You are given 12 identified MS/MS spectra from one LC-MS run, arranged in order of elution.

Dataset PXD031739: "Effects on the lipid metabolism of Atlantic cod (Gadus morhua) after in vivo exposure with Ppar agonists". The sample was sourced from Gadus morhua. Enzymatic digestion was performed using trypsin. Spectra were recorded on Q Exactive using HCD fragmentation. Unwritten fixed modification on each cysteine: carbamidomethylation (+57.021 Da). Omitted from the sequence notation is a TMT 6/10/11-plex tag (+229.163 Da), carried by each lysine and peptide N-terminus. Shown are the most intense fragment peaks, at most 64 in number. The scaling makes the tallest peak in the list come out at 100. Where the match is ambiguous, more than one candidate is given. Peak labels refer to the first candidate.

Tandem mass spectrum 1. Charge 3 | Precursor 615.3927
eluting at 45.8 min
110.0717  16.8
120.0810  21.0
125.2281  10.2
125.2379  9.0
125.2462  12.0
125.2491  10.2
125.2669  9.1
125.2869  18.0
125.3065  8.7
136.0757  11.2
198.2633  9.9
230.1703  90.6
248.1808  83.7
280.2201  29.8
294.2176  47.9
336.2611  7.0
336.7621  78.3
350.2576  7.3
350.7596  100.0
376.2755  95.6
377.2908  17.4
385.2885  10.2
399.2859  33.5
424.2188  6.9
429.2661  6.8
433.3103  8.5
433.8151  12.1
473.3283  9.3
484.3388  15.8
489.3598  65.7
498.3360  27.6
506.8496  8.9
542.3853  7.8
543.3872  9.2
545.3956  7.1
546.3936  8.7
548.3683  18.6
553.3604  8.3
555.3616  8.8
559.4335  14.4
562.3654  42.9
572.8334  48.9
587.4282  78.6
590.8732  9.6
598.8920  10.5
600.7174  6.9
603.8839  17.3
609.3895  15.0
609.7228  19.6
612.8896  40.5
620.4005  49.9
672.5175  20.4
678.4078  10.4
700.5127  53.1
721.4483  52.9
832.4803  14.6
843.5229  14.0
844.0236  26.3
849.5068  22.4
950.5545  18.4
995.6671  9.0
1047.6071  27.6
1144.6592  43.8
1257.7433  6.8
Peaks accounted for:
230.1703: intact tag
294.2176: b1++
350.7596: b2++
376.2755: y1+
399.2859: b3++
424.2188: internal-PPTQ
489.3598: y2+
498.3360: b5++
553.3604: b6-H2O++
559.4335: a1+
562.3654: b6++
572.8334: y8++
587.4282: b1+
603.8839: b7-H2O++
609.3895: precursor-H2O+++
609.7228: precursor-NH3+++
612.8896: b7++
620.4005: y3+
672.5175: a2+
678.4078: b8++
700.5127: b2+
721.4483: y4+
832.4803: y5-NH3+
849.5068: y5+
950.5545: y6+
995.6671: b5+
1047.6071: y7+
1144.6592: y8+
1257.7433: y9+
Suggested sequence: KLPPTQTMIK
How sure: near certain, 99%
PTMs: only the fixed ones
Formula: C76[13C]12H153N16[15N]3O20S
Neutral mass: 1843.156 Da

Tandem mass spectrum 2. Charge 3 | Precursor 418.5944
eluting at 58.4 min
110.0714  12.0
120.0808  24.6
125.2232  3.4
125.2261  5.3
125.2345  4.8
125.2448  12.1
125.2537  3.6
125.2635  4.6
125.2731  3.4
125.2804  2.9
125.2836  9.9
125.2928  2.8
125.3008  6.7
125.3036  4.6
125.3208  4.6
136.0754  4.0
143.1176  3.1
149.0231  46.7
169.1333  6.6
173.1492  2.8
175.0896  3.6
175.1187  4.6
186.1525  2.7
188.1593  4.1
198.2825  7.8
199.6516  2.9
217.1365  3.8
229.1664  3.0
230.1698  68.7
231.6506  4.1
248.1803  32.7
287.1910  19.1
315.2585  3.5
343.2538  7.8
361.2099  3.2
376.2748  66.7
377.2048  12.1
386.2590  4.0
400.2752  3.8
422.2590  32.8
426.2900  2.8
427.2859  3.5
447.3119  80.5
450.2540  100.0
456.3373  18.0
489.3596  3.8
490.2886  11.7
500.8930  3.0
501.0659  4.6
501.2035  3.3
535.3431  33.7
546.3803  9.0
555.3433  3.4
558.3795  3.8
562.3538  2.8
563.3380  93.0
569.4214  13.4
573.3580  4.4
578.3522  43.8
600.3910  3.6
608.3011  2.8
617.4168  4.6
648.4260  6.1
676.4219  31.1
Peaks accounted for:
136.0754: imm(Y)
230.1698: intact tag
287.1910: b1+
376.2748: y1+
422.2590: a2+
447.3119: y2+
450.2540: b2+
535.3431: a3+
563.3380: b3+
578.3522: y3+
648.4260: a4+
676.4219: b4+
Suggested sequence: GYILMAK
How sure: near certain, 98%
PTMs: only the fixed ones
Formula: C53[13C]8H102N10[15N]2O13S
Source protein: Cathepsin La (ctsla, A0A8C4ZK46)
Neutral mass: 1252.761 Da

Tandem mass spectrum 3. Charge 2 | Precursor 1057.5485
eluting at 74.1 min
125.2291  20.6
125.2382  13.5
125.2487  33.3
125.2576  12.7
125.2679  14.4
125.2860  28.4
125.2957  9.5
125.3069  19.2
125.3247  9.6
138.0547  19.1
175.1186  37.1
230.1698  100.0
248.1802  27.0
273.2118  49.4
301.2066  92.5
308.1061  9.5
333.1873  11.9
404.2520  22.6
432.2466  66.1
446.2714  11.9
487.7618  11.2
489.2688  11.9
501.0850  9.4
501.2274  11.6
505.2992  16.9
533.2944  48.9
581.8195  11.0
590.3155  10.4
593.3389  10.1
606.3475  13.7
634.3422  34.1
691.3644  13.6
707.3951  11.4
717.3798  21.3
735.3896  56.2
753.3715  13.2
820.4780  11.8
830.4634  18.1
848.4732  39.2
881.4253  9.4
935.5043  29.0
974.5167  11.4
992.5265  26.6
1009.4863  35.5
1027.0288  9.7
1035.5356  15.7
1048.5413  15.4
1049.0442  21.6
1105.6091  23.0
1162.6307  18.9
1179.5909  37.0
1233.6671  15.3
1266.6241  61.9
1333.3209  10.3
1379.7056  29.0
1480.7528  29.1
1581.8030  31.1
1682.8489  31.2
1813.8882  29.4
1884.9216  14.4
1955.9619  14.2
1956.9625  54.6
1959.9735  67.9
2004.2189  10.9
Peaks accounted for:
175.1186: y1+
230.1698: intact tag
273.2118: a1+
301.2066: b1+
308.1061: internal-CF
333.1873: y3+
404.2520: a2+
432.2466: b2+
446.2714: y4+
505.2992: a3+
533.2944: b3+
593.3389: y5+
606.3475: a4+
634.3422: b4+
707.3951: a5+
717.3798: b5-H2O+
735.3896: b5+
753.3715: y6+
820.4780: a6+
830.4634: b6-H2O+
848.4732: b6+
881.4253: y7+
935.5043: b7+
974.5167: b8-H2O+
992.5265: b8+
1009.4863: y9+
1048.5413: precursor-H2O++
1049.0442: precursor-NH3++
1105.6091: b9+
1162.6307: b10+
1179.5909: y11+
1233.6671: b11+
1266.6241: y12+
1379.7056: y13+
1480.7528: y14+
1581.8030: y15+
1682.8489: y16+
1813.8882: y17+
Suggested sequence: AMTTTLSGLGAQCFIASR
How sure: near certain, 99%
PTMs: only the fixed ones
Formula: C87[13C]4H153N24[15N]O28S2
Source protein: 2,4-dienoyl CoA reductase 1, mitochondrial (decr1, A0A8C5AFC6)
Neutral mass: 2113.082 Da

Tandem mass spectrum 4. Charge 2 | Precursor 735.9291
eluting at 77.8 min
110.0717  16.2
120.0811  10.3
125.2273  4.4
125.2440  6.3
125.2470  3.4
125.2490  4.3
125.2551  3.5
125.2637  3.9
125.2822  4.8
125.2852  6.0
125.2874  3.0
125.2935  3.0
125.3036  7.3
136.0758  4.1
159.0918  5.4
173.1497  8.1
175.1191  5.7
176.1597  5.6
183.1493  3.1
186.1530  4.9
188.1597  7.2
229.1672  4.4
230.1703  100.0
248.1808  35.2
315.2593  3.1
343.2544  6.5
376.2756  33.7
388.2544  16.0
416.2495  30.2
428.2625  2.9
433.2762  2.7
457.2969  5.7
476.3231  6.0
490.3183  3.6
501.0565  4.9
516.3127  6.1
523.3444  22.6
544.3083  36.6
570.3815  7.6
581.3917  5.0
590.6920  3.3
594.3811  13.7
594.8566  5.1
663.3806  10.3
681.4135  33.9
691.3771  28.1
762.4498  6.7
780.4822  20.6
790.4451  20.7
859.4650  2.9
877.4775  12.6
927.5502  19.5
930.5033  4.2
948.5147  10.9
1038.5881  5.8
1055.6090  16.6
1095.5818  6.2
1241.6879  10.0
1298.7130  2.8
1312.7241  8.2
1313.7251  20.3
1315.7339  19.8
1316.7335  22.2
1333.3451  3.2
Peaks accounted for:
120.0811: imm(F)
159.0918: imm(W)
230.1703: intact tag
376.2756: y1+
388.2544: a1+
416.2495: b1+
516.3127: a2+
523.3444: y2+
544.3083: b2+
594.3811: y3+
663.3806: a3+
681.4135: y4+
691.3771: b3+
762.4498: a4+
780.4822: y5+
790.4451: b4+
859.4650: b5-H2O+
877.4775: b5+
927.5502: y6+
930.5033: b6-H2O+
948.5147: b6+
1038.5881: y7-NH3+
1055.6090: y7+
1095.5818: b7+
Suggested sequence: WQFVSAFK
How sure: near certain, 99%
PTMs: only the fixed ones
Formula: C67[13C]8H109N13[15N]2O15
Neutral mass: 1469.844 Da

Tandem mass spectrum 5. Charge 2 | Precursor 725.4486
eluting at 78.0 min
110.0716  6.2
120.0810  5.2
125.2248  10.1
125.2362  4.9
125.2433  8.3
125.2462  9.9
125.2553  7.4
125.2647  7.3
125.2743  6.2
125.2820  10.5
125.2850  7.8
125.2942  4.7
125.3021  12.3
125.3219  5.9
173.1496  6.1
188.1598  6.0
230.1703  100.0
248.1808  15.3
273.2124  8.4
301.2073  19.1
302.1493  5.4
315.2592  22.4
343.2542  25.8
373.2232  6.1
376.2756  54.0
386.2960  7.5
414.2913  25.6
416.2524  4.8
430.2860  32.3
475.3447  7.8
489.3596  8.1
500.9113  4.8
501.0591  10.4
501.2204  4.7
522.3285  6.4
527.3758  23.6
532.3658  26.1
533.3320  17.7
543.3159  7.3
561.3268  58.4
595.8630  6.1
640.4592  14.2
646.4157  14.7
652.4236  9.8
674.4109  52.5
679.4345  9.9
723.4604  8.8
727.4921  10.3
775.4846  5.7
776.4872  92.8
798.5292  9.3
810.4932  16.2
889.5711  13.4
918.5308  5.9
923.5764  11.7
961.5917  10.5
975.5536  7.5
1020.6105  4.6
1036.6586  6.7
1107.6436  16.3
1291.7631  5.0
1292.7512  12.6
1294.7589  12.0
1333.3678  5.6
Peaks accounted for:
120.0810: imm(F)
230.1703: intact tag
302.1493: internal-PFG
315.2592: a1+
343.2542: b1+
376.2756: y1+
430.2860: b2+
475.3447: y2+
532.3658: y3+
533.3320: a3+
543.3159: b3-H2O+
561.3268: b3+
646.4157: a4+
674.4109: b4+
679.4345: y4+
776.4872: y5+
889.5711: y6+
918.5308: b6+
975.5536: b7+
1020.6105: y7+
1107.6436: y8+
Suggested sequence: ISMLPFGVK
How sure: near certain, 99%
PTMs: only the fixed ones
Formula: C63[13C]8H118N12[15N]2O15S
Source protein: Dehydrogenase/reductase 9 (DHRS9, A0A8C4ZBV3)
Neutral mass: 1448.883 Da
Probable second peptide in the scan: ALLLSAYIK, 2+, precursor 725.48. Ions: b2+ 414.2913, y2+ 489.3596, b3+ 527.3758, b4+ 640.4592, y3+ 652.4236, y4+ 723.4604, b5+ 727.4921, b6+ 798.5292, y5+ 810.4932, y6+ 923.5764, b7+ 961.5917, y7+ 1036.6586

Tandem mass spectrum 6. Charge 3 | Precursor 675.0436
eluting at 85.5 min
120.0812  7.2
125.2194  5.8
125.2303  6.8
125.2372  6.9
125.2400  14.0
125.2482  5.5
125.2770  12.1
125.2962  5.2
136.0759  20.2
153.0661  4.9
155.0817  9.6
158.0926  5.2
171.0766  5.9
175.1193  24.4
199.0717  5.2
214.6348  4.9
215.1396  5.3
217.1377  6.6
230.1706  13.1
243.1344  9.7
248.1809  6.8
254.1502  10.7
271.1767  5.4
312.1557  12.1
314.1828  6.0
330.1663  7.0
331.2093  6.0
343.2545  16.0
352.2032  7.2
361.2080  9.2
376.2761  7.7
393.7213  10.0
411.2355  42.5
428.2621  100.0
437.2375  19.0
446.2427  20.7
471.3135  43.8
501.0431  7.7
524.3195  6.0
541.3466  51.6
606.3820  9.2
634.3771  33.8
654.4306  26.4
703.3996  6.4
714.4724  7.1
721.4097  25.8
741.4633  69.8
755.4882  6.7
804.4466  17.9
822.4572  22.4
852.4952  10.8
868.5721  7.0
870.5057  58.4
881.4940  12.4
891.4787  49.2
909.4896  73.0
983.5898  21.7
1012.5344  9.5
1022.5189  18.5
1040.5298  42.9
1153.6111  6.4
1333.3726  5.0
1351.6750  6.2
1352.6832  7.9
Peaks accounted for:
136.0759: imm(Y)
155.0817: internal-PG
158.0926: y1-NH3+
175.1193: y1+
214.6348: y4++
215.1396: internal-LE-CO
230.1706: intact tag
243.1344: internal-LE
254.1502: internal-PGV
271.1767: y5++
312.1557: internal-LES-H2O
314.1828: y3-NH3+
330.1663: internal-LES
331.2093: y3+
343.2545: b1+
411.2355: y4-NH3+
428.2621: y4+
471.3135: b2+
524.3195: y5-NH3+
541.3466: y5+
606.3820: a3+
634.3771: b3+
654.4306: y6+
703.3996: b4-H2O+
721.4097: b4+
741.4633: y7+
804.4466: b5-H2O+
822.4572: b5+
852.4952: y8-H2O+
870.5057: y8+
881.4940: a6+
891.4787: b6-H2O+
909.4896: b6+
983.5898: y9+
1012.5344: a7+
1022.5189: b7-H2O+
1040.5298: b7+
1153.6111: b8+
1351.6750: b10-H2O+
1352.6832: b10-H2O+ M+1
Suggested sequence: LQYSTSMLESLLPGVR
How sure: near certain, 99%
PTMs: only the fixed ones
Formula: C87[13C]4H152N21[15N]O27S
Source protein: Aminopeptidase (npepps, A0A8C5D1X0)
Neutral mass: 2022.109 Da

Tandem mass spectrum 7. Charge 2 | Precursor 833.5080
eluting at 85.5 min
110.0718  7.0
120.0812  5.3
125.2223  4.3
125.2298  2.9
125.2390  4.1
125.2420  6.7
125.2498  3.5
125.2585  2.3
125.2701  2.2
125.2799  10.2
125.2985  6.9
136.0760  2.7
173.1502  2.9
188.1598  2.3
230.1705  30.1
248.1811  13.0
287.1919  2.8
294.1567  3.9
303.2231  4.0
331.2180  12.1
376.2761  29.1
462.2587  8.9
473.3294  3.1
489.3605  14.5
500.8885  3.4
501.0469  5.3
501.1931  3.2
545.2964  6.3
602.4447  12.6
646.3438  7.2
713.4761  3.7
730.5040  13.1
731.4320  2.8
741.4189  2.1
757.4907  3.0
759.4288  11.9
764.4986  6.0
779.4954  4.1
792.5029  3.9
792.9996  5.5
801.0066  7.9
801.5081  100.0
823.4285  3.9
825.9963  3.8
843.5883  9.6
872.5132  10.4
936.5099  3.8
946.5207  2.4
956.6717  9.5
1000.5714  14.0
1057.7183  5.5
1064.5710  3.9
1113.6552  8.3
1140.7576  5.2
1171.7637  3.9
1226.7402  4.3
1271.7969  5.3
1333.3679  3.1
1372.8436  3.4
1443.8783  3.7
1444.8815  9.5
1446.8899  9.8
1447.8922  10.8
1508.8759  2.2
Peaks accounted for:
230.1705: intact tag
303.2231: a1+
331.2180: b1+
376.2761: y1+
462.2587: b2+
489.3605: y2+
545.2964: b3-CH4SO+
602.4447: y3+
646.3438: b4-CH4SO+
713.4761: y4-NH3+
730.5040: y4+
759.4288: b5-CH4SO+
801.5081: precursor-CH4SO++
823.4285: b5+
843.5883: y5+
872.5132: b6-CH4SO+
936.5099: b6+
956.6717: y6+
1000.5714: b7-CH4SO+
1057.7183: y7+
1064.5710: b7+
1113.6552: b8-CH4SO+
1140.7576: y8-CH4SO+
1226.7402: b9-CH4SO+
1271.7969: y9-CH4SO+
Suggested sequence: TMM[+15.9949]TLLQLLK
How sure: near certain, 98%
PTMs: oxidation on M3
Formula: C69[13C]8H138N14[15N]2O19S2
Neutral mass: 1665.001 Da

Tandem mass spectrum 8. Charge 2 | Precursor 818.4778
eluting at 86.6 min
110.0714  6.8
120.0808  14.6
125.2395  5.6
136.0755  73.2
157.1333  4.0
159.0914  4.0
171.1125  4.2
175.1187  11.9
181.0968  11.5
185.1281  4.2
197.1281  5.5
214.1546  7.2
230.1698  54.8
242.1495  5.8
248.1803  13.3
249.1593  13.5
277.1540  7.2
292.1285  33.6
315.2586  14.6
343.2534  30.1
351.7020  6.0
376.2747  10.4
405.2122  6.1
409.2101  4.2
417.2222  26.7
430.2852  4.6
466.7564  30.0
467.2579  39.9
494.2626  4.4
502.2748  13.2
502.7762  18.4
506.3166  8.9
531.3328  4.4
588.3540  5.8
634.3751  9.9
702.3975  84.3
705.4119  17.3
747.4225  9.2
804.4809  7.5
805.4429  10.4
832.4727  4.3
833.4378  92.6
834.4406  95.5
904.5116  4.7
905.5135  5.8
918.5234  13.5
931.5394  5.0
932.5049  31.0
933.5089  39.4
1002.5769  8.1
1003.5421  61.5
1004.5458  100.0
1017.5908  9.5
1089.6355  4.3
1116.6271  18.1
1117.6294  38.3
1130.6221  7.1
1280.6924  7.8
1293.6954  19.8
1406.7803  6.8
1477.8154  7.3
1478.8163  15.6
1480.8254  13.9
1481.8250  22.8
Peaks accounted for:
136.0755: imm(Y)
175.1187: y1+
230.1698: intact tag
315.2586: a1+
343.2534: b1+
506.3166: b2+
634.3751: b3+
705.4119: b4+
804.4809: b5+
832.4727: y7+
918.5234: b6+
931.5394: y8+
1002.5769: y9+
1017.5908: b7+
1293.6954: y11+
Suggested sequence: LYQAVNVLLSMR
How sure: near certain, 99%
PTMs: only the fixed ones
Formula: C71[13C]4H127N18[15N]O19S
Source protein: Terpene cyclase/mutase family member (LSS, A0A8C5C158)
Neutral mass: 1634.941 Da

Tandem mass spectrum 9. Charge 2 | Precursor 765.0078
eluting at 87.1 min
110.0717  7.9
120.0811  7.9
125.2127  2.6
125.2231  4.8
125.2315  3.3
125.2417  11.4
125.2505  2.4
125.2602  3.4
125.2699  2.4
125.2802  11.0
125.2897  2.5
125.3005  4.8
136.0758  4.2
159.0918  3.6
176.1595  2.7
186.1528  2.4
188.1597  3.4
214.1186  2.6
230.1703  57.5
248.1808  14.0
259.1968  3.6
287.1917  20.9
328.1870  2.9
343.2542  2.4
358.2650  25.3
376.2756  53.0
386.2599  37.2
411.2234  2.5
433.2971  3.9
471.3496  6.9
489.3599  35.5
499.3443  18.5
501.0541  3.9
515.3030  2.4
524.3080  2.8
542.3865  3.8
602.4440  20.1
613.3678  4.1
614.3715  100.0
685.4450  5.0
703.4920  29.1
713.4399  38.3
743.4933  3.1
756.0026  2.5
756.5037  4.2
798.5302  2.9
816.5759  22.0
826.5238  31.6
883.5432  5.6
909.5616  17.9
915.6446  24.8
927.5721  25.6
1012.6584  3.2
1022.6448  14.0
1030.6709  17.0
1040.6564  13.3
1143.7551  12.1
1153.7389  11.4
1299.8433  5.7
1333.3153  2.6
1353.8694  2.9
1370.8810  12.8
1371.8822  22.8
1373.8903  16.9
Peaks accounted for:
230.1703: intact tag
259.1968: a1+
287.1917: b1+
328.1870: internal-VID
358.2650: a2+
376.2756: y1+
386.2599: b2+
471.3496: a3+
489.3599: y2+
499.3443: b3+
602.4440: y3+
614.3715: b4+
685.4450: a5+
703.4920: y4+
713.4399: b5+
756.0026: precursor-H2O++
756.5037: precursor-H2O++ M+1
798.5302: a6+
816.5759: y5+
826.5238: b6+
909.5616: b7-H2O+
915.6446: y6+
927.5721: b7+
1012.6584: y7-H2O+
1022.6448: b8-H2O+
1030.6709: y7+
1040.6564: b8+
1143.7551: y8+
1153.7389: b9+
Suggested sequence: GVIDVLTLLK
How sure: near certain, 99%
PTMs: only the fixed ones
Formula: C66[13C]8H131N13[15N]2O18
Source protein: FMN hydroxy acid dehydrogenase domain-containing protein (A0A8C4ZFA0)
Neutral mass: 1528.001 Da

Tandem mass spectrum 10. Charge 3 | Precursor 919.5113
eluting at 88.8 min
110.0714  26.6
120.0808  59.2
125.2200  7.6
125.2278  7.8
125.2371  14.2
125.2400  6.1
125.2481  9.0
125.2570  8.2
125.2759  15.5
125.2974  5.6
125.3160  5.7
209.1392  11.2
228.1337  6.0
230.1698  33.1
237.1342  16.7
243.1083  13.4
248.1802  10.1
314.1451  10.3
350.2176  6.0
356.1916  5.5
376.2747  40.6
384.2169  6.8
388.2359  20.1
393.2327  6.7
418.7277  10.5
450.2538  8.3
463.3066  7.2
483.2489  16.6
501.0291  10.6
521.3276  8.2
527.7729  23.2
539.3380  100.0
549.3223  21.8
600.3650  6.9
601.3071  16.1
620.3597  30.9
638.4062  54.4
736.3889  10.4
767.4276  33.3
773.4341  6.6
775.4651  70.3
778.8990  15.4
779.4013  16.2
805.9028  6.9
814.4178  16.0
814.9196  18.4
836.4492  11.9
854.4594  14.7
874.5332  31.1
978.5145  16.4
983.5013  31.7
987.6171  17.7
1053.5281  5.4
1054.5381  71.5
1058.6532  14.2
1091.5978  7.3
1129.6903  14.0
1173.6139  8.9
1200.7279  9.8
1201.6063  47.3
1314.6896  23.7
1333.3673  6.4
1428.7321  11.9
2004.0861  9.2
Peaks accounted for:
110.0714: imm(H)
120.0808: imm(F)
209.1392: internal-VH-CO
228.1337: internal-LN
230.1698: intact tag
237.1342: internal-VH
243.1083: internal-NQ
314.1451: internal-NQA
350.2176: internal-LVH
356.1916: internal-LNQ
376.2747: y1+
388.2359: y4++
393.2327: b1+
450.2538: b2+
521.3276: a3+
539.3380: y2+
549.3223: b3+
620.3597: b4+
638.4062: y3+
767.4276: b5+
775.4651: y4+
836.4492: b6-H2O+
854.4594: b6+
874.5332: y5+
983.5013: b7+
987.6171: y6+
1054.5381: b8+
1058.6532: y7+
1129.6903: y8+
1173.6139: a9+
1200.7279: y9+
1201.6063: b9+
1314.6896: b10+
1428.7321: b11+
Suggested sequence: YGVAFSEAFLNQAAALVHVYK
How sure: near certain, 99%
PTMs: only the fixed ones
Formula: C125[13C]8H200N28[15N]2O33
Neutral mass: 2755.512 Da

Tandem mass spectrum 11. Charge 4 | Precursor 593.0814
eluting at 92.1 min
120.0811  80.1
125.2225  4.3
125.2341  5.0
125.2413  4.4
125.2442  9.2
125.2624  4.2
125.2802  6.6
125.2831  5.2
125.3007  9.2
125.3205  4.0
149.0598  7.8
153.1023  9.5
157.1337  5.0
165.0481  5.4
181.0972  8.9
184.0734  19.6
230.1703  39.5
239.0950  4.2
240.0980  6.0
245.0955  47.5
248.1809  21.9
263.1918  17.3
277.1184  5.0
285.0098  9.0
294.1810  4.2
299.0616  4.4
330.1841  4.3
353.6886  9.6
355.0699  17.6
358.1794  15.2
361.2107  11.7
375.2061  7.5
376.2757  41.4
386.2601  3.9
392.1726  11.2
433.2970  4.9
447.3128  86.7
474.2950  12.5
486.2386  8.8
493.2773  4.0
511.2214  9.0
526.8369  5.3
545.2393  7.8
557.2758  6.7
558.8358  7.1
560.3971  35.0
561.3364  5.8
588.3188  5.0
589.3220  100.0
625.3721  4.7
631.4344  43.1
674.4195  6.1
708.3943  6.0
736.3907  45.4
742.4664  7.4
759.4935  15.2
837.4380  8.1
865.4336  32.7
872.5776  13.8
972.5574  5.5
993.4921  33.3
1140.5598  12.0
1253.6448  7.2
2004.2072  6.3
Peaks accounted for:
120.0811: imm(F)
230.1703: intact tag
245.0955: internal-PM[+15.9949]
277.1184: internal-FE
358.1794: internal-LPM[+15.9949]
361.2107: b1+
376.2757: y1+
447.3128: y2+
474.2950: b2+
486.2386: internal-PM[+15.9949]LQ
526.8369: y8-CH4SO++
557.2758: internal-PM[+15.9949]LQA
558.8358: y8++
560.3971: y3+
589.3220: b3+
631.4344: y4+
708.3943: a4+
736.3907: b4+
742.4664: y5-NH3+
759.4935: y5+
837.4380: a5+
865.4336: b5+
872.5776: y6+
993.4921: b6+
1140.5598: b7+
1253.6448: b8+
Suggested sequence: MLDFEQFLPM[+15.9949]LQAIAK
How sure: near certain, 99%
PTMs: oxidation on M10
Formula: C104[13C]8H179N21[15N]2O28S2
Source protein: Zgc:153867 (zgc:153867, A0A8C5BDZ9)
Neutral mass: 2368.296 Da

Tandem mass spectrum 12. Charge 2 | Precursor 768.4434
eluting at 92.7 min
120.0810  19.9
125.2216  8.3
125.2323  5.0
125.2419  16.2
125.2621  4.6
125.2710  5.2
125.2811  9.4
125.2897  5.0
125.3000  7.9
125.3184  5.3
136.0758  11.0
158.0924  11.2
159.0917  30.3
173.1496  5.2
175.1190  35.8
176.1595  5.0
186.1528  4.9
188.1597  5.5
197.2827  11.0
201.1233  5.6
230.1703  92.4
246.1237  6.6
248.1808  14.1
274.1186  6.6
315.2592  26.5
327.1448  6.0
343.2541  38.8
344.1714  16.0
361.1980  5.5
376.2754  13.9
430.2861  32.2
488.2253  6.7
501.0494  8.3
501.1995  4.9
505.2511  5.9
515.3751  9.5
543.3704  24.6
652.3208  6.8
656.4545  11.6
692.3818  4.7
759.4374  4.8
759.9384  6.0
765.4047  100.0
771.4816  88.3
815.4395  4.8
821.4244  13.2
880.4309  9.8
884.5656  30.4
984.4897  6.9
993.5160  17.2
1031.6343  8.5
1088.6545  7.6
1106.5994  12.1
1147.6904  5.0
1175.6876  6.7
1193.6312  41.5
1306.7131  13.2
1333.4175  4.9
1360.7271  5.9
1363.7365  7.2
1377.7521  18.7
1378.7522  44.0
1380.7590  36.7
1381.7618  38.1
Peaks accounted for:
120.0810: imm(F)
158.0924: y1-NH3+
159.0917: imm(W)
175.1190: y1+
201.1233: internal-SI
230.1703: intact tag
246.1237: internal-SW-CO
274.1186: internal-SW
315.2592: a1+
343.2541: b1+
344.1714: y2-NH3+
361.1980: y2+
430.2861: b2+
488.2253: y4-NH3+
505.2511: y4+
515.3751: a3+
543.3704: b3+
652.3208: y5+
656.4545: b4+
759.4374: precursor-H2O++
759.9384: precursor-H2O++ M+1
765.4047: y6+
771.4816: b5+
880.4309: y7+
884.5656: b6+
993.5160: y8+
1031.6343: b7+
1088.6545: b8+
1106.5994: y9+
1147.6904: a9+
1175.6876: b9+
1193.6312: y10+
Suggested sequence: LSILDLFGSWR
How sure: near certain, 99%
PTMs: only the fixed ones
Formula: C70[13C]4H115N16[15N]O18
Source protein: Solute carrier family 22 member 16 (slc22a16, A0A8C5BE90)
Neutral mass: 1534.872 Da